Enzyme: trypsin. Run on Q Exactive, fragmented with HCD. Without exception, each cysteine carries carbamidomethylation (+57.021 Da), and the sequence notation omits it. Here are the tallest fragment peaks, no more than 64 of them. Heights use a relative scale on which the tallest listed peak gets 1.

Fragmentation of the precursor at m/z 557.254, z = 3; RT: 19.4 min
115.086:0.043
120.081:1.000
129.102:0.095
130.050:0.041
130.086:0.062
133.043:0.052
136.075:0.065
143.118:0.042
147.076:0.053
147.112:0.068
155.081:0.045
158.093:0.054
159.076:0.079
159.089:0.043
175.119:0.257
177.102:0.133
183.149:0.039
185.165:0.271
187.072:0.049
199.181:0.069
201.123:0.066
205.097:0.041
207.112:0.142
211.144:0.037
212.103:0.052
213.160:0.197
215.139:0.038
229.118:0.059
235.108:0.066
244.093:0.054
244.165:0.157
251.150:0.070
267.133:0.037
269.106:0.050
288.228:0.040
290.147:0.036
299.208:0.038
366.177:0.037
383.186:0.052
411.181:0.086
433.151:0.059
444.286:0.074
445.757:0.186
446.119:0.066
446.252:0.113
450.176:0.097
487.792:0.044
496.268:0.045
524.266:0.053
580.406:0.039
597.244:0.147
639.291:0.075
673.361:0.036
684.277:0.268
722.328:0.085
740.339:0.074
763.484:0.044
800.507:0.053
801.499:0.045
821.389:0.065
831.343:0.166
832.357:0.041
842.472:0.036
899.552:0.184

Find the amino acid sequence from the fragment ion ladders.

The precursor m/z of 557.254 at charge 3+ translates to a neutral mass of 1668.740 Da.

From a start of water plus a proton (19.018), the y ions read from the C-terminal end:
y1 175.119: +156.101 = R
y2 290.147: +115.028 = D
y3 450.176: +160.029 = C(+57.02)
y4 597.244: +147.068 = F
y5 684.277: +87.033 = S
y6 831.343: +147.066 = F
Gap between the last y ion and the whole peptide (MH+): 838.40 = a stretch that the mass alone does not identify

Stepping through the b ions from the N-terminus, beginning from a proton (1.007):
b? 411.181: +410.174 = a stretch that the mass alone does not identify
b? 524.266: +113.085 = L/I
b? 639.291: +115.025 = D
b? 740.339: +101.048 = T

Between the cleavages of b 740.339 and y 831.343, by the precursor mass: 99.07 = V

Reading, N- to C-terminus: <gap 410.174>LDTVFSFCDR (unresolved stretches are given as masses). Each L may be isoleucine.

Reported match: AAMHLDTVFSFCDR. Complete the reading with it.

410.174 = AAMH (calculated 410.174)
Peptide mass: 1668.739 Da (calculated).

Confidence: 99%
Interpreted peaks: a2 115.086, F immonium 120.081, C(cam) immonium 133.043, y1-NH3 158.093, y1 175.119, int(TV) 201.123, int(FS-CO) 207.112, int(LD) 229.118, int(FS) 235.108, int(HL) 251.150, int(MH) 269.106, y2 290.147, int(HLD) 366.177, a4 383.186, b4 411.181, y3-NH3 433.151, y3 450.176, a5 496.268, b5 524.266, y4 597.244, b6 639.291, y5 684.277, b7-H2O 722.328, b7 740.339, y6 831.343